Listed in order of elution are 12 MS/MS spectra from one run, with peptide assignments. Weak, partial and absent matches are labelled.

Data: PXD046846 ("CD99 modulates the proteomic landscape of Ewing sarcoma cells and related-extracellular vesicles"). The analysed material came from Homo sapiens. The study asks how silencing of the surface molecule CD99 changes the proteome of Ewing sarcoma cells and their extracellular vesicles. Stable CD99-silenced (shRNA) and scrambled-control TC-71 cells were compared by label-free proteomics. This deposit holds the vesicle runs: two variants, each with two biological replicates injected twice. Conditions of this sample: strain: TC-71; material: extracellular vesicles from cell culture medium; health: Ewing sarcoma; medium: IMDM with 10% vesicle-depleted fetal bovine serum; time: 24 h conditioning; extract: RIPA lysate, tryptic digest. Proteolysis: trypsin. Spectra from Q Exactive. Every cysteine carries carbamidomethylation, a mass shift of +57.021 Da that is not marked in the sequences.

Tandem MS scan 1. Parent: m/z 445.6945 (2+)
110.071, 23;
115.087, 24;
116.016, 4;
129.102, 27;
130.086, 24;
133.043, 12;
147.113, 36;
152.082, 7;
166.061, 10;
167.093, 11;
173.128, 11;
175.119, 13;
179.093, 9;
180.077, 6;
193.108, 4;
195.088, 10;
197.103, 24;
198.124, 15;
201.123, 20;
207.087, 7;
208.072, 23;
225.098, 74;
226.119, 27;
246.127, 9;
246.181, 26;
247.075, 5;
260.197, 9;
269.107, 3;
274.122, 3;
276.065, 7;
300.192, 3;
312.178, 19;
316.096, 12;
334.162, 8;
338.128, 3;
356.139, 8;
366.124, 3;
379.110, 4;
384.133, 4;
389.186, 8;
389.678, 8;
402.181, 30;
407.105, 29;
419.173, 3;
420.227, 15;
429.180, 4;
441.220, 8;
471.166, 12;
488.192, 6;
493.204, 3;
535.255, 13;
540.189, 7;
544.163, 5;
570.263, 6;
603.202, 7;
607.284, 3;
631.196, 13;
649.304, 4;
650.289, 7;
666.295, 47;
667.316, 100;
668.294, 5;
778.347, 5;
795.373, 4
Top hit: SHMDCIK (99%)
Elemental formula: C35H59N11O12S2 | Matched intensity: 47% | Backbone bonds with an ion: 6 of 6 | Termini: one end was not made by the enzyme | Order taken from the database: none
Peaks accounted for: 110.071: immonium H, 129.102: y1-H2O, 130.086: y1-NH3, 133.043: immonium C(cam), 147.113: y1, 197.103: a2, 207.087: b2-H2O, 225.098: b2, 260.197: y2, 338.128: b3-H2O, 356.139: b3, 384.133: int. HMD, 402.181: y6(2+), 407.105: int. MDC, 420.227: y3, 471.166: b4, 535.255: y4, 544.163: int. HMDC, 603.202: a5, 631.196: b5, 666.295: y5

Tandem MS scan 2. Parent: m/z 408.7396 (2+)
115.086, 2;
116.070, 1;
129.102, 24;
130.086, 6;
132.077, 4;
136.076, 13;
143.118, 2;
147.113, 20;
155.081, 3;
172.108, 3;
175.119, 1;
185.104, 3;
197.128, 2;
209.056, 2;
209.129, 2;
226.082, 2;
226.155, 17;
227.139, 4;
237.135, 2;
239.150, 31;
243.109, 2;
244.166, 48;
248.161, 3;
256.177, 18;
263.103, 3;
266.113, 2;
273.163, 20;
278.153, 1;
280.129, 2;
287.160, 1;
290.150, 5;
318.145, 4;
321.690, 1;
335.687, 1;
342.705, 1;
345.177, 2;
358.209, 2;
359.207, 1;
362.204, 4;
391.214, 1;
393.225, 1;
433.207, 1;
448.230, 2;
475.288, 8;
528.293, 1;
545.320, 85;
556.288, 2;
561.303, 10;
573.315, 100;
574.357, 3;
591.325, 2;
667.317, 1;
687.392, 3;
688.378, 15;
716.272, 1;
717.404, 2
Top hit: VRPGYPK (85%)
Elemental formula: C38H61N11O9 | Matched intensity: 78% | Backbone bonds with an ion: 4 of 6 | Termini: one end was not made by the enzyme | Order taken from the database: P3-Y5
Peaks accounted for: 129.102: y1-H2O, 130.086: y1-NH3, 136.076: immonium Y, 147.113: y1, 155.081: int. PG, 226.155: y2-H2O, 227.139: y2-NH3, 239.150: b2-NH3, 244.166: y2, 256.177: b2, 278.153: b5-H2O(2+), 287.160: b5(2+), 318.145: int. PGY, 335.687: b6(2+), 359.207: y6(2+), 393.225: b4-NH3, 545.320: a5, 556.288: b5-NH3, 561.303: y5, 573.315: b5, 717.404: y6

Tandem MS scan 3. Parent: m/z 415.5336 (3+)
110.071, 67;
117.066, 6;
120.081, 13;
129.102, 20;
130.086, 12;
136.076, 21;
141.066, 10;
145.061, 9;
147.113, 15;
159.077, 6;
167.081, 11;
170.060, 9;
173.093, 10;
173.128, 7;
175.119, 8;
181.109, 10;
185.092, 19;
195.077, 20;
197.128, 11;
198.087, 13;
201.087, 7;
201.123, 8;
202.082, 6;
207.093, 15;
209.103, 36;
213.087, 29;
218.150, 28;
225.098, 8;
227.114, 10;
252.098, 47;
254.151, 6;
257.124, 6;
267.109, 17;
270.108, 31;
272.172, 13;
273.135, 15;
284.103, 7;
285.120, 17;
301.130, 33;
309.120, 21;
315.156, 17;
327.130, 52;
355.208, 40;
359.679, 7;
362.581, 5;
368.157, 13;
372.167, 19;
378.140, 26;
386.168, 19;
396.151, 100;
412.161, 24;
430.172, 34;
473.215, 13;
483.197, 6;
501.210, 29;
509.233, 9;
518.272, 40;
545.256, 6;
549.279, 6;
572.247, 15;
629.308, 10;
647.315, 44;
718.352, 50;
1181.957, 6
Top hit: (+26)-EGGGSLAEYHAK (80%)
Peaks accounted for: 110.071: immonium H, 117.066: int. GS-CO, 129.102: y1-H2O, 130.086: y1-NH3, 136.076: immonium Y, 145.061: int. GS, 147.113: y1, 173.093: int. AE-CO, 181.109: int. HA-CO, 185.092: a2, 195.077: b2-H2O, 201.087: int. AE, 201.123: y2-NH3, 202.082: int. GGS, 209.103: int. HA, 213.087: b2, 218.150: y2, 252.098: b3-H2O, 270.108: b3, 273.135: int. YH-CO, 301.130: int. YH, 309.120: b4-H2O, 315.156: y5-H2O(2+), 327.130: b4, 355.208: y3, 359.679: y6(2+), 372.167: int. YHA, 396.151: b5-H2O, 412.161: int. EYH-H2O, 430.172: int. EYH, 501.210: int. AEYH, 509.233: b6-H2O, 518.272: y4, 629.308: y5-H2O, 647.315: y5, 718.352: y6

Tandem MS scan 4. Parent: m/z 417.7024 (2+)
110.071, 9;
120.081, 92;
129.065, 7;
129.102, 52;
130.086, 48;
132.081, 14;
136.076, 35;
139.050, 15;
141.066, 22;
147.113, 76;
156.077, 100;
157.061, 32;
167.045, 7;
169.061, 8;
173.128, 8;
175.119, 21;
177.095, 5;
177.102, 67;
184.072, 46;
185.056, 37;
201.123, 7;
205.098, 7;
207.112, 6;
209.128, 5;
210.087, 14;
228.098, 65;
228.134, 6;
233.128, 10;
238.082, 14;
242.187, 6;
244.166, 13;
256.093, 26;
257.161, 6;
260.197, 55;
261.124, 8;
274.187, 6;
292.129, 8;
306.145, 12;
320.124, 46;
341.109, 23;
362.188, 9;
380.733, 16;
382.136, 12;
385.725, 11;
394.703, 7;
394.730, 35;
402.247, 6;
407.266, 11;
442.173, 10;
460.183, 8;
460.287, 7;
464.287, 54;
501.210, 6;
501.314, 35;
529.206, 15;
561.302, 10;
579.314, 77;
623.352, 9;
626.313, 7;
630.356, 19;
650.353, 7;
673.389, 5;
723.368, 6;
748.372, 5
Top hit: DS(-h2o)ADGFLK (60%); D(-h2o)SADGFLK (30%)
The doubt is over which residue is modified.
Peaks accounted for for the first candidate: 120.081: immonium F, 129.102: y1-H2O, 130.086: y1-NH3, 141.066: int. S(-h2o)A, 147.113: y1, 157.061: a2, 167.045: b2-H2O, 177.102: int. GF-CO, 185.056: b2, 205.098: int. GF, 228.098: a3, 238.082: b3-H2O, 242.187: y2-H2O, 256.093: b3, 260.197: y2, 320.124: int. DGF, 407.266: y3, 464.287: y4, 561.302: y5-H2O, 579.314: y5, 650.353: y6

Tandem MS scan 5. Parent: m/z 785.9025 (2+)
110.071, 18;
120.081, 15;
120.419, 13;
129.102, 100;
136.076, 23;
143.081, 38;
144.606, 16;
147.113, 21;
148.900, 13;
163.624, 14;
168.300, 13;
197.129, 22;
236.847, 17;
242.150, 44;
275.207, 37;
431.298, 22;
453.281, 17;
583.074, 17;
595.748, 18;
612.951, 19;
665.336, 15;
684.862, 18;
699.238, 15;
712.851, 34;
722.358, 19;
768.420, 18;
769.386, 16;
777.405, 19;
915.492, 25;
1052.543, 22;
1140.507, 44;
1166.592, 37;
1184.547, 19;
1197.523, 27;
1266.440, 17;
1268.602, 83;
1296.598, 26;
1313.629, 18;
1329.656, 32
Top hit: AAVYNHFISDGVKK plus a sodium ion in place of a proton (+21.982 Da), site not determined (90%)
Peaks accounted for: 110.071: immonium H, 120.081: immonium F, 129.102: y1-H2O, 136.076: immonium Y, 143.081: b2, 147.113: y1, 242.150: b3, 275.207: y2, 431.298: y4, 665.336: y11(2+), 712.851: b13(2+), 768.420: y7, 915.492: y8, 1052.543: y9, 1140.507: b10, 1166.592: y10, 1197.523: b11, 1268.602: a12, 1296.598: b12, 1329.656: y11

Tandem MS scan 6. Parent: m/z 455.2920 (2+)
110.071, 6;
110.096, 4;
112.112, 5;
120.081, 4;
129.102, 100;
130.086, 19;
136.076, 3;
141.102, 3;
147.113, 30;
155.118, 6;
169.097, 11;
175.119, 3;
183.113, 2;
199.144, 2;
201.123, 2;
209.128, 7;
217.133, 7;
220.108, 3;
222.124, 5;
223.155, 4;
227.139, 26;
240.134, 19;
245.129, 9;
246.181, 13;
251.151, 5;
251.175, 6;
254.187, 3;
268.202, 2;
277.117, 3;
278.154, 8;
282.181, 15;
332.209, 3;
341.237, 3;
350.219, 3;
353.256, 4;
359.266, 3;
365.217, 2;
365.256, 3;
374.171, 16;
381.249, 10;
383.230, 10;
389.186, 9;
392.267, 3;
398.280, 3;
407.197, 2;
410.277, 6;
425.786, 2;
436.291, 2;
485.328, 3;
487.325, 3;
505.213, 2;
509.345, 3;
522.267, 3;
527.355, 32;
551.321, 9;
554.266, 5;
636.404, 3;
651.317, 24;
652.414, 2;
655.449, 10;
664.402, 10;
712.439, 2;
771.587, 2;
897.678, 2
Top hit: (+26)-DLKPAIVK (85%)
Matched intensity: 56% | Backbone bonds with an ion: 5 of 7 | Order taken from the database: D1-L2, P4-A5
Peaks accounted for: 129.102: y1-H2O, 130.086: y1-NH3, 147.113: y1, 227.139: a2, 246.181: y2, 282.181: int. PAI, 359.266: y3, 365.217: b3-H2O, 381.249: int. PAIV, 383.230: b3, 410.277: int. LKPA, 527.355: y5, 551.321: b5, 636.404: a6, 655.449: y6, 664.402: b6

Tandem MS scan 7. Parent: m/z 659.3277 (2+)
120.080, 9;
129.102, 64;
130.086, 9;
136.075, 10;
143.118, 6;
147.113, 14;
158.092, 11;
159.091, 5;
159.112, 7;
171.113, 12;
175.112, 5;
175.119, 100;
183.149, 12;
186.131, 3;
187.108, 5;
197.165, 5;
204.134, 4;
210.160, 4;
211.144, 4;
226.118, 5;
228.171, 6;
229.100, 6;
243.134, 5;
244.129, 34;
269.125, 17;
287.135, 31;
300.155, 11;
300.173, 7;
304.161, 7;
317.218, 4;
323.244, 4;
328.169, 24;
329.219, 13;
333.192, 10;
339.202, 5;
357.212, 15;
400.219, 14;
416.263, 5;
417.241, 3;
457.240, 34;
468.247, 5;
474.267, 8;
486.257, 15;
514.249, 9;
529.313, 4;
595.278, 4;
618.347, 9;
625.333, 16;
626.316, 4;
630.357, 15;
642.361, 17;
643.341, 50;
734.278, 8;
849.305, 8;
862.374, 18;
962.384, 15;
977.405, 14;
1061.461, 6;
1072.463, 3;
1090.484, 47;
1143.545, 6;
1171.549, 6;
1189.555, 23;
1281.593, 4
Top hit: KVLDSFCEGLK and a sodium ion in place of a proton (+21.982 Da), position not fixed by the fragments (90%)
Peaks accounted for: 120.080: immonium F, 129.102: y1-H2O, 130.086: y1-NH3, 147.113: y1, 210.160: b2-H2O, 211.144: b2-NH3, 228.171: b2, 317.218: y3, 323.244: b3-H2O, 468.247: y4, 595.278: y10(2+), 862.374: y7, 977.405: y8, 1072.463: y9-H2O, 1090.484: y9, 1143.545: a10, 1171.549: b10, 1189.555: y10

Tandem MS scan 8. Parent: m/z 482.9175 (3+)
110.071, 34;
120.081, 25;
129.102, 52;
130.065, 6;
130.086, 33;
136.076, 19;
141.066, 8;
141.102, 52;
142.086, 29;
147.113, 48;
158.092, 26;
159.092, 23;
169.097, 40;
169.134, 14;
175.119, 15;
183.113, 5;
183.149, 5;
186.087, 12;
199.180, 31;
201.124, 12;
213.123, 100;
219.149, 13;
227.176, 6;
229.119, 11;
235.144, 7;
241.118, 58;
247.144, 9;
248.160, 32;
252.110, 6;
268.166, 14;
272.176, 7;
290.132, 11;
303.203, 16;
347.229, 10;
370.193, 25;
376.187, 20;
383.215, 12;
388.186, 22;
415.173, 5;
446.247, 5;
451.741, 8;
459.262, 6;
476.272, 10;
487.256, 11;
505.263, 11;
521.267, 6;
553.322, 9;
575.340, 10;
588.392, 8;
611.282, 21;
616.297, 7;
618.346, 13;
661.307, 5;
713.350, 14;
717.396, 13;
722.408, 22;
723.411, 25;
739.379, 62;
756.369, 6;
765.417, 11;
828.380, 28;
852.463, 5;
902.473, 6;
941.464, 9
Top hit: (+26)-AAVYNHFISDGVK (85%)
Matched intensity: 34% | Backbone bonds with an ion: 8 of 12 | Order taken from the database: A1-A2, Y4-N5, S9-D10, G11-V12
Peaks accounted for: 110.071: immonium H, 120.081: immonium F, 129.102: y1-H2O, 130.086: y1-NH3, 136.076: immonium Y, 141.102: a2, 147.113: y1, 169.097: b2, 268.166: b3, 303.203: y3, 383.215: y7(2+), 415.173: int. YNH, 451.741: y8(2+), 487.256: y5-H2O, 505.263: y5, 618.346: y6, 765.417: y7, 902.473: y8

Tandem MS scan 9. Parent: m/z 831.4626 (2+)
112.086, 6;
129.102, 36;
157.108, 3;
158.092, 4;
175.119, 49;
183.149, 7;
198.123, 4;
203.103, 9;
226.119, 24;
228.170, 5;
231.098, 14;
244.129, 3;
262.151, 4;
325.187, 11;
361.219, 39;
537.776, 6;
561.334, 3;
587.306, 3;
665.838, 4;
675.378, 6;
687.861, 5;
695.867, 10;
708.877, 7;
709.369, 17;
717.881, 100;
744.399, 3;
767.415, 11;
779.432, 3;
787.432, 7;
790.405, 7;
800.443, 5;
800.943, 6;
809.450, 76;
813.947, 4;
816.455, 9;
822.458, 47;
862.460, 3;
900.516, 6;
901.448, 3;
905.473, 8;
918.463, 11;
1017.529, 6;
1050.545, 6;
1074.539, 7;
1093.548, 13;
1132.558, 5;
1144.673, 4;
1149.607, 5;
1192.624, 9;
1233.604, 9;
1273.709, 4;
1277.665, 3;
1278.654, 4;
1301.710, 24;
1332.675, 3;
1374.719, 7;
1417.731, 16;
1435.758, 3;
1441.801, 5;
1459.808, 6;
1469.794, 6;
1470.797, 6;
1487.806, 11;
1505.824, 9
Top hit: KVPQVSTPTLVEVSR and a sodium ion in place of a proton (+21.982 Da), position not fixed by the fragments (40%)
Peaks accounted for: 112.086: immonium R-NH3, 157.108: y1-H2O, 158.092: y1-NH3, 175.119: y1, 198.123: int. PQ-CO, 226.119: int. PQ, 228.170: b2, 262.151: y2, 325.187: int. VPQ, 361.219: y3, 708.877: y13-H2O(2+), 709.369: y13-NH3(2+), 717.881: y13(2+), 767.415: y14(2+), 822.458: parent-H2O(2+), 905.473: y8-NH3, 1093.548: y10-NH3, 1192.624: y11-NH3, 1273.709: a12, 1301.710: b12, 1417.731: y13-NH3, 1459.808: a14, 1469.794: b14-H2O, 1470.797: b14-H2O iso1, 1487.806: b14

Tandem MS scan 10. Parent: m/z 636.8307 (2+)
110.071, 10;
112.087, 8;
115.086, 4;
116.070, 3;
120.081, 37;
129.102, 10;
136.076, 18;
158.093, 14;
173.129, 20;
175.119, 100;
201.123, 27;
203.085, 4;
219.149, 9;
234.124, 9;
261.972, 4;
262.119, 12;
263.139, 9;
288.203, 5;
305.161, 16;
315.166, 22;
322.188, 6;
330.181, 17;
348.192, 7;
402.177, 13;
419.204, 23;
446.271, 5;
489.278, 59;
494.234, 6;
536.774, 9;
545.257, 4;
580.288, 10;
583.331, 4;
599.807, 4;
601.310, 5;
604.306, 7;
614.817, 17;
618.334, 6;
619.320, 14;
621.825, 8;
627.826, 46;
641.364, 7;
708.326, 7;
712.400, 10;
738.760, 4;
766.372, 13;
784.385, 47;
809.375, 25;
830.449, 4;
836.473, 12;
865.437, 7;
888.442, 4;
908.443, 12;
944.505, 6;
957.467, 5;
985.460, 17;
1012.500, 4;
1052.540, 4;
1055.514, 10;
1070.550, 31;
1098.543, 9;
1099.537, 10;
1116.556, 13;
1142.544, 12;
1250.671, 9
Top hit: LSFVTVDSNLR with a sodium ion in place of a proton (+21.982 Da); the site is not settled (90%)
Peaks accounted for: 112.087: immonium R-NH3, 120.081: immonium F, 158.093: y1-NH3, 173.129: a2, 175.119: y1, 201.123: b2, 288.203: y2, 315.166: int. SNL, 330.181: b3-H2O, 348.192: b3, 489.278: y4, 536.774: y9(2+), 580.288: y10(2+), 627.826: parent-H2O(2+), 708.326: y6-NH3, 766.372: b7-H2O, 784.385: b7, 809.375: y7-NH3, 908.443: y8-NH3, 957.467: a9, 985.460: b9, 1055.514: y9-NH3, 1070.550: a10, 1098.543: b10, 1142.544: y10-NH3

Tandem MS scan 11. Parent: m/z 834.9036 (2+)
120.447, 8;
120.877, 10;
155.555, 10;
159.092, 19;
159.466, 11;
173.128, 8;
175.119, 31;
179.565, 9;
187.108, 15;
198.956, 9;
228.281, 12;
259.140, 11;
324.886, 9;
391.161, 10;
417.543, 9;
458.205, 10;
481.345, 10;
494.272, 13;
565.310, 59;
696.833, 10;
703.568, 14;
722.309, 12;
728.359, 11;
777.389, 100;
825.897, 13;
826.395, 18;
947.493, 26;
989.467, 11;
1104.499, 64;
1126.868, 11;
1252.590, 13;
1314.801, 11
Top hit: DVWGIEGPIDAAFTR, carrying a sodium ion in place of a proton (+21.982 Da) at an undetermined site (90%)
Peaks accounted for: 159.092: immonium W, 175.119: y1, 187.108: a2, 259.140: y2-NH3, 458.205: b4, 494.272: y4, 565.310: y5, 722.309: b6, 777.389: y14(2+), 825.897: parent-H2O(2+), 826.395: parent-NH3(2+), 947.493: y9, 989.467: b9, 1104.499: b10

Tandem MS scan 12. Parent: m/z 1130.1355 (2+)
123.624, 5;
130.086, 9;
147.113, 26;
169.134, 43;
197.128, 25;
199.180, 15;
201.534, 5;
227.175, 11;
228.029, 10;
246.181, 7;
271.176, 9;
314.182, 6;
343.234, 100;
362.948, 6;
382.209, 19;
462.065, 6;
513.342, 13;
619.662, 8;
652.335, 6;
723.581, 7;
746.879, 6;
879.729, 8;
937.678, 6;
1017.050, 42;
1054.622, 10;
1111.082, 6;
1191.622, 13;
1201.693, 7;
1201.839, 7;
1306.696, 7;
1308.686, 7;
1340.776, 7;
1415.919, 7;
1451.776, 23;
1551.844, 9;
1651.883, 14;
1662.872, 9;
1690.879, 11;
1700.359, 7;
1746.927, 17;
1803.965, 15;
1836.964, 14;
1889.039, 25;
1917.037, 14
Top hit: LLPVGQTVFITIETPDGIPVK with a sodium ion in place of a proton (+21.982 Da); the site is not settled (90%)
Peaks accounted for: 130.086: y1-NH3, 147.113: y1, 169.134: int. PV-CO, 197.128: int. PV, 199.180: a2, 227.175: b2, 246.181: y2, 343.234: y3, 382.209: int. PVGQ, 513.342: y5, 1017.050: y19(2+), 1191.622: y11, 1451.776: y13, 1651.883: y15, 1746.927: b16, 1803.965: b17, 1836.964: y17, 1889.039: a18, 1917.037: b18